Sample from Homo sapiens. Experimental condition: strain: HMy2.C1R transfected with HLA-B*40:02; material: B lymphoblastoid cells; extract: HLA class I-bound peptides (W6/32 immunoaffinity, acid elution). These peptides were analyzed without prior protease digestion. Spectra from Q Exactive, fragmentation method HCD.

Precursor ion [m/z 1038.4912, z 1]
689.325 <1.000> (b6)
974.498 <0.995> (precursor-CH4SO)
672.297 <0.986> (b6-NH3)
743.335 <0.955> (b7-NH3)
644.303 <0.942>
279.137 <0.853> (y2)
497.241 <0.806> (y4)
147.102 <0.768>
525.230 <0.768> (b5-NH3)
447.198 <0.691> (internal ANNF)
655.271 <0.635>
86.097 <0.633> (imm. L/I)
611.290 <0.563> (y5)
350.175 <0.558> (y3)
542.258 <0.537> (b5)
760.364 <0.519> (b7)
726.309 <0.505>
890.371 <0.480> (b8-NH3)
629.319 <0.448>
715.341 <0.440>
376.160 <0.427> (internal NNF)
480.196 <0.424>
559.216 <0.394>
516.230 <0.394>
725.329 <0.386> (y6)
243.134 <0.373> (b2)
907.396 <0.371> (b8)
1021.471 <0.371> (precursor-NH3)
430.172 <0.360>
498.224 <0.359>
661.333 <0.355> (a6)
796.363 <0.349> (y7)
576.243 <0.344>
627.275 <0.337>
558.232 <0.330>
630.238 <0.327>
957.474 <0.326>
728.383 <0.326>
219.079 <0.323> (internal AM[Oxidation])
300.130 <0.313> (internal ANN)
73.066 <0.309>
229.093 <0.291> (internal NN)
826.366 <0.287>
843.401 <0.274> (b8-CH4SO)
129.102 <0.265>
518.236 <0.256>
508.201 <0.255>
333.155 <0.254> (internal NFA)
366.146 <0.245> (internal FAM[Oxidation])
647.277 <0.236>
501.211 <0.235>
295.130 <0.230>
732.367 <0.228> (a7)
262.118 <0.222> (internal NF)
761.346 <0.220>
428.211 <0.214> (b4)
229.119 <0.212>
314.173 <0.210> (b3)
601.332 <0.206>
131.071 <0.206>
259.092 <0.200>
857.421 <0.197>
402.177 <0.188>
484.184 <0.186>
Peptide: LEANNFAM[Oxidation]L
Confidence in the match: 99%
Modifications: oxidation on M8 | Precursor mass error: -1.2 ppm | Matched intensity: 58% | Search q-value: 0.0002 | Protein: Signal peptide peptidase (HM13, Q8TCT9) | Taxon: Homo sapiens | Neutral mass: 1037.484 Da | Residues whose order the peaks leave open: L1-E2